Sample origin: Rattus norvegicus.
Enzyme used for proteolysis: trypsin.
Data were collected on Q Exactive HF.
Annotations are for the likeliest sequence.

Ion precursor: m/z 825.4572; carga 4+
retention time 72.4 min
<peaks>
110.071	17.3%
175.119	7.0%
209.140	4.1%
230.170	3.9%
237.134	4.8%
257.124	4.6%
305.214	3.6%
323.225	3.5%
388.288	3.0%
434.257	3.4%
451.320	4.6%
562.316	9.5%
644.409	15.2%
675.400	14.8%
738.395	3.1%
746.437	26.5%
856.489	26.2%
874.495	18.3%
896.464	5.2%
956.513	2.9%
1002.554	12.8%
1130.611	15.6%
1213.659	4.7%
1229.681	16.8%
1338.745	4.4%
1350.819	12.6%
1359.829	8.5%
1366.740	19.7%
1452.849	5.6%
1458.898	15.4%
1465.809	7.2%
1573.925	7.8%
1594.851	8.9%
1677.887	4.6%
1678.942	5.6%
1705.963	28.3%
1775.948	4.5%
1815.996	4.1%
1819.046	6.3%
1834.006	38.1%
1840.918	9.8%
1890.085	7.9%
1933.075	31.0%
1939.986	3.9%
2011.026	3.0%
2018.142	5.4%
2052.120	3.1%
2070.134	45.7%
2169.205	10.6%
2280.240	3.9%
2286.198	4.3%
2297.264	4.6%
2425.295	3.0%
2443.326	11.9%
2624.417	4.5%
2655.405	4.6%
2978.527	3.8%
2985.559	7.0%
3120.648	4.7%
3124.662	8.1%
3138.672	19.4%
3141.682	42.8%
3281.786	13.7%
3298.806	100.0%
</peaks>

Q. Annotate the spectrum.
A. 175.119 y(1), 644.409 y(6), 856.489 y(8), 1359.829 y(10), 1458.898 y(11), 1573.925 y(12), 1834.006 y(14), 1933.075 y(15), 2070.134 y(16), 2169.205 y(17), 2297.264 y(18), 2624.417 y(21), 434.257 b(1), 562.316 b(2), 675.400 b(3), 746.437 b(4), 874.495 b(5), 1002.554 b(6), 1130.611 b(7), 1229.681 b(8), 1366.740 b(9), 1465.809 b(10), 1594.851 b(11), 1840.918 b(13), 1939.986 b(14), 2011.026 b(15), 2443.326 b(16), 2655.405 b(18), 1815.996 y(14)-H2O, 2052.120 y(16)-H2O, 2280.240 y(18)-NH3, 1213.659 b(16)-NH3^2+, 1338.745 a(9), 3298.806 parent, 209.140 int VH-CO, 237.134 int VH, 257.124 int QQ, 110.071 H immonium, 305.214 tag ion

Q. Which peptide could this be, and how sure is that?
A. [+304.2071]-EQLAQQQVHVEMDVAK[+304.2071]PDLTAALR
Est. probability: 99%

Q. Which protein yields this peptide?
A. Glial fibrillary acidic protein (Gfap, P47819), residues 211 to 234.

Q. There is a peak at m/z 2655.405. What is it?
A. The annotation at m/z 2655.405 is b(18), which stands for the first 18 residues (EQLAQQQVHVEMDVAKPD), charge 1+.

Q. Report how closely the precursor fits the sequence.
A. Compared with the calculated m/z (825.4573), the error amounts to -0.1 ppm.

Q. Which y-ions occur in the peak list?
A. y1, y6, y8, y10, y11, y12, y14, y15, y16, y17, y18 and y21.